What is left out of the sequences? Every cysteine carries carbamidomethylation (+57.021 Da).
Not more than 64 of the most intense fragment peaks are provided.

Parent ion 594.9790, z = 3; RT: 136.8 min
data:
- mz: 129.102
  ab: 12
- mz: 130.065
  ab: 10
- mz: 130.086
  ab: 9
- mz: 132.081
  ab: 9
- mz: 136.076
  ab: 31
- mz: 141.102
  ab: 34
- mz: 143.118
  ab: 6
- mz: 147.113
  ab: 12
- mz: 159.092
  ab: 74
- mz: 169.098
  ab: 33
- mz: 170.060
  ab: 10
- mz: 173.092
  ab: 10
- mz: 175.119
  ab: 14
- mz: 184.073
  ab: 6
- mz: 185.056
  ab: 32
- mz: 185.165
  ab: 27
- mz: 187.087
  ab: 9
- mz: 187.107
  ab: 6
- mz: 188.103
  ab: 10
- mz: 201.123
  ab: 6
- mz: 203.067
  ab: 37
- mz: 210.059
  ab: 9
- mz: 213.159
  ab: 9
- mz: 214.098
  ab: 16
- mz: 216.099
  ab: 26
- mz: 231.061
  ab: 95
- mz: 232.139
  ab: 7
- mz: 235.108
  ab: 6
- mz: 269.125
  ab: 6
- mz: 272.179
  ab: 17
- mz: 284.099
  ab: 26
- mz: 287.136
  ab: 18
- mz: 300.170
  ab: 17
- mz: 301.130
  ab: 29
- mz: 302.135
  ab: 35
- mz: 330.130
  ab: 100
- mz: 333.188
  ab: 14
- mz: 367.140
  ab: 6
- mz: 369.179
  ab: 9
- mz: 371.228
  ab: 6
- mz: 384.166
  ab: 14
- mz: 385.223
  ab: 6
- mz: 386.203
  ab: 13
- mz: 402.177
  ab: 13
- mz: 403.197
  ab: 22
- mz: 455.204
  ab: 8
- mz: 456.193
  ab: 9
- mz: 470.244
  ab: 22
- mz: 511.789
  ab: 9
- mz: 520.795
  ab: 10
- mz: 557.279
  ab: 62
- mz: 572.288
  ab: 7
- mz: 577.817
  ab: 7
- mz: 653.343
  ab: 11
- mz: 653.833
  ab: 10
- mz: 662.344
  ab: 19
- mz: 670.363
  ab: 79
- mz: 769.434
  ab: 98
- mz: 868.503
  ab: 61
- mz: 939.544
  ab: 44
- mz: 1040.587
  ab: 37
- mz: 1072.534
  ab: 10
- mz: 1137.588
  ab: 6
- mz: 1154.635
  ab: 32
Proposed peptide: DDVIWNTAVVISHTGR, probability 0.99
Mods: none; Monoisotopic mass: 1781.9060 Da; Share of listed intensity explained: 74%; Bond coverage: 13 of 15; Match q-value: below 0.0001; Protein match: Beta-ureidopropionase (upb-1, Q19437); Residues: 176-191; Measured neutral mass: 1781.915 Da
Assignments:
mz,ion
175.119,y1
232.139,y2
333.188,y3
470.244,y4
557.279,y5
670.363,y6
769.434,y7
385.223,y7++
868.503,y8
939.544,y9
1040.587,y10
520.795,y10++
1154.635,y11
577.817,y11++
231.061,b2
330.130,b3
653.343,y6-NH3
511.789,y10-H2O++
1137.588,y11-NH3
662.344,y12-NH3++
203.067,a2
302.135,a3
173.092,TA internal
185.165,VI-CO internal
188.103,NT-CO internal
201.123,IS internal
213.159,VI internal
216.099,NT internal
269.125,NTA-H2O internal
287.136,NTA internal
300.170,IW internal
301.130,WN internal
371.228,TAVV internal
384.166,WNT-H2O internal
386.203,NTAV internal
402.177,WNT internal
159.092,W immonium

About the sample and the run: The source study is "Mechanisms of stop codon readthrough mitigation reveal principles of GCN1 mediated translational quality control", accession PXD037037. The study's record names Caenorhabditis elegans and Homo sapiens. Proteins were digested with trypsin. Measured on Q Exactive HF (HCD).